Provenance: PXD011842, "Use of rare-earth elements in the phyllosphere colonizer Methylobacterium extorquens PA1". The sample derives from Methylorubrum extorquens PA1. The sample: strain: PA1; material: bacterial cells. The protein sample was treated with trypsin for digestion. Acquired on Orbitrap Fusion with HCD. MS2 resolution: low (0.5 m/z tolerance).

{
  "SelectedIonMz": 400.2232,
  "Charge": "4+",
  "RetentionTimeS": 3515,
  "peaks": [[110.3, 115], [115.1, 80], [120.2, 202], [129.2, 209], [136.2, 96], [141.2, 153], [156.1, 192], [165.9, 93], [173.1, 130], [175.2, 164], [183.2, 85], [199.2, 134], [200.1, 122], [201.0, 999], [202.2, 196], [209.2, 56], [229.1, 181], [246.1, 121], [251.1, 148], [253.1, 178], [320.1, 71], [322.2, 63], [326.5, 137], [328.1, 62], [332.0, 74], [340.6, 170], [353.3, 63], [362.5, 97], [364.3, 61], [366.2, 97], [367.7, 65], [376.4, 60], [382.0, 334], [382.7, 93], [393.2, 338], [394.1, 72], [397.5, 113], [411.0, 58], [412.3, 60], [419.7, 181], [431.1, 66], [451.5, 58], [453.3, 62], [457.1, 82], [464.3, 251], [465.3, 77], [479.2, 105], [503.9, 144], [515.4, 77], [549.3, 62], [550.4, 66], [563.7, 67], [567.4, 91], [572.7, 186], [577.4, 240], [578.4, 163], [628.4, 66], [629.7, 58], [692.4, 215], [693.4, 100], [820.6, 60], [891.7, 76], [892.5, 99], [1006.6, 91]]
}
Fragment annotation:
mz,ion
120.2,Imm-F
175.2,y1
201.0,a2
229.1,b2
246.1,y2
382.0,y10(3+)
393.2,y3
394.1,y3 isotope
411.0,y7(2+)
419.7,y11(3+)
464.3,y4
465.3,y4 isotope
503.9,y9(2+)
572.7,y10(2+)
577.4,y5
692.4,y6
693.4,y6 isotope
820.6,y7
891.7,y8
1006.6,y9
Potential peptides: {"DIILHDAKDLAFAR": "99%"}
Chemical formula: C72H116N20O21 | Theoretical neutral mass: 1596.8624 Da | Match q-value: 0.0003 | Protein match: Glycine--tRNA ligase beta subunit (glyS, B7KUK7) | Organism: Methylorubrum extorquens | Precursor neutral mass: 1596.864 Da